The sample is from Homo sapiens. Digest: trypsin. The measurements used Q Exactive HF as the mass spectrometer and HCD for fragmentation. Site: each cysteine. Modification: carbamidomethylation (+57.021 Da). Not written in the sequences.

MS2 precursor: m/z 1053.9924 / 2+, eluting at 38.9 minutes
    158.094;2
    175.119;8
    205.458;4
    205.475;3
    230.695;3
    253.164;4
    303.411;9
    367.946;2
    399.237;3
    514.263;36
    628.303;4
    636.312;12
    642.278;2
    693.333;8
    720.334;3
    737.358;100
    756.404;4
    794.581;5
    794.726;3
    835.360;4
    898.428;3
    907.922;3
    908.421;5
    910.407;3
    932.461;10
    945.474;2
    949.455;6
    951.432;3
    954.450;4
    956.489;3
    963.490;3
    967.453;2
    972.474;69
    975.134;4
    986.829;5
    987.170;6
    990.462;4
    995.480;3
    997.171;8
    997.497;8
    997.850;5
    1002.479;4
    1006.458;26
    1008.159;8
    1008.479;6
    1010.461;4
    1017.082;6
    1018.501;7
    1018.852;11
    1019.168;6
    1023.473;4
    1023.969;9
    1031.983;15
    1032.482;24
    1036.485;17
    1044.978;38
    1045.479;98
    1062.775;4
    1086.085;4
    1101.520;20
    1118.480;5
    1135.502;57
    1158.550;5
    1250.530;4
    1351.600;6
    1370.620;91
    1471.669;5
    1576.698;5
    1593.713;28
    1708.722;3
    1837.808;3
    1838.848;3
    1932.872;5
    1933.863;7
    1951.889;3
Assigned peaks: y1 = 175.119; y5 = 636.312; y6 = 737.358; y9 = 1006.458; y10 = 1135.502; y11 = 1250.530; y14 = 1593.713; y15 = 1708.722; y16 = 1837.808; b3 = 399.237; b4 = 514.263; b5 = 628.303; b6 = 756.404; b8 = 972.474; b9 = 1101.520; b10 = 1158.550; b12 = 1370.620; b13 = 1471.669; b17 = 1932.872; y1-NH3 = 158.094; y6-NH3 = 720.334; y7-NH3 = 835.360; y10-NH3 = 1118.480; y14-NH3 = 1576.698; b2-NH3 = 253.164; b8-H2O = 954.450; prec-H2O++ = 1044.978; prec-NH3++ = 1045.479; b17 13C = 1933.863
Proposed sequence: LREDNKTDEGPDTPSYNR
P(correct): 99%
Alternatives: none close
Formula: C86H135N27O35; Calculated monoisotopic mass: 2105.9614 Da; Mass error: +4.2 ppm; Explained intensity: 71%; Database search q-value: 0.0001; Protein match: Centrosomal protein of 170 kDa (CEP170, Q5SW79); Taxon: Homo sapiens; Precursor neutral mass: 2105.970 Da; Residues the ladder does not order: L1-R2, P11-D12, P14-N17